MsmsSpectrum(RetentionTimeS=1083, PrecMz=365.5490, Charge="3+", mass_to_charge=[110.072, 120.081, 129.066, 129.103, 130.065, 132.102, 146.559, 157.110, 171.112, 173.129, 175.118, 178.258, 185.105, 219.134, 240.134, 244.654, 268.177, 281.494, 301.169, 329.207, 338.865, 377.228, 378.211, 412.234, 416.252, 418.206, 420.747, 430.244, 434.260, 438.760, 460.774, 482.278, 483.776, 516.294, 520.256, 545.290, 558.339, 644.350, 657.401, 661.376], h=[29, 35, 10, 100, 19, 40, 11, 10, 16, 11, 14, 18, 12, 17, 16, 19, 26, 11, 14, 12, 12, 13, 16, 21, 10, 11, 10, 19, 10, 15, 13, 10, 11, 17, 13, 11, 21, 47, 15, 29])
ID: KRFTQKSSL
Assignment confidence: 98%
Calculated mass: 1093.6244 Da
Error: +0.7 ppm
Bonds covered: 4 of 8
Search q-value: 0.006
Assigned peaks:
132.102,y1
219.134,y2
434.260,y4
483.776,y8^2
661.376,b5
438.760,b7^2
482.278,b8^2
416.252,y4-H2O
545.290,y5-NH3
268.177,b2-NH3
516.294,b4-NH3
644.350,b5-NH3
430.244,b7-NH3^2
120.081,Imm-F

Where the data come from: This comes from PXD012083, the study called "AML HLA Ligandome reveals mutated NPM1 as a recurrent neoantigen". Species sampled: Homo sapiens. Experimental condition: clinical group: acute myeloid leukemia; extract: HLA-bound peptides (immunoprecipitation). These are peptides measured without any protease digest. Fragmented by HCD.